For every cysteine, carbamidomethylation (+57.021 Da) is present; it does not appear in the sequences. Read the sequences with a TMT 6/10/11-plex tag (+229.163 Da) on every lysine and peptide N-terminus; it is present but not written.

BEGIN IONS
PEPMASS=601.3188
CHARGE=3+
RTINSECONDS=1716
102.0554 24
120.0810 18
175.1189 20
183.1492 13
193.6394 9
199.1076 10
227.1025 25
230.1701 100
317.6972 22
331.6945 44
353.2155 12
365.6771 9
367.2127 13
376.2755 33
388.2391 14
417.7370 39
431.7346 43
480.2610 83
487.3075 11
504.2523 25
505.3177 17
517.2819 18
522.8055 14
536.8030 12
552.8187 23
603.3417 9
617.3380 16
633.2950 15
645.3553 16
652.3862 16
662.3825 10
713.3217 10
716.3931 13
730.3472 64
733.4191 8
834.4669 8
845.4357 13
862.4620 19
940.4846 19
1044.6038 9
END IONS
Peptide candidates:
* RFEAEPLPENTNR - 0.99
Modifications: only the fixed ones; Intensity explained: 70%; Bond coverage: 9 of 12; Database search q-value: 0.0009; From protein: Phosphatidylinositol 4-kinase type 2-alpha (Pi4k2a, Q2TBE6); Position in protein: 276-288; Order not fixed by the main ion series: F2-E3, N10-N12
Ions assigned:
| m/z | ion |
|---|---|
| 175.1189 | y1 |
| 504.2523 | y4 |
| 633.2950 | y5 |
| 730.3472 | y6 |
| 365.6771 | y6(2+) |
| 940.4846 | y8 |
| 193.6394 | b1(2+) |
| 662.3825 | b3 |
| 331.6945 | b3(2+) |
| 733.4191 | b4 |
| 367.2127 | b4(2+) |
| 862.4620 | b5 |
| 431.7346 | b5(2+) |
| 480.2610 | b6(2+) |
| 536.8030 | b7(2+) |
| 713.3217 | y6-NH3 |
| 645.3553 | b3-NH3 |
| 716.3931 | b4-NH3 |
| 845.4357 | b5-NH3 |
| 834.4669 | a5 |
| 199.1076 | EP-CO internal |
| 227.1025 | EP internal |
| 102.0554 | immonium E |
| 120.0810 | immonium F |
| 230.1701 | intact tag |

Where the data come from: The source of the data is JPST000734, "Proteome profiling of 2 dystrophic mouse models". The sample analysed here came from Mus musculus. Sample conditions: strain: C57BL/6 background; material: tibialis anterior muscle; health: mixed: healthy and Duchenne muscular dystrophy models; multiplexed genotypes: wild type, mdx, mdx52 (3 mice each); fraction: IEF fraction 68. Cleaved with trypsin. The mass spectrometer used was Q Exactive, with HCD as the fragmentation method.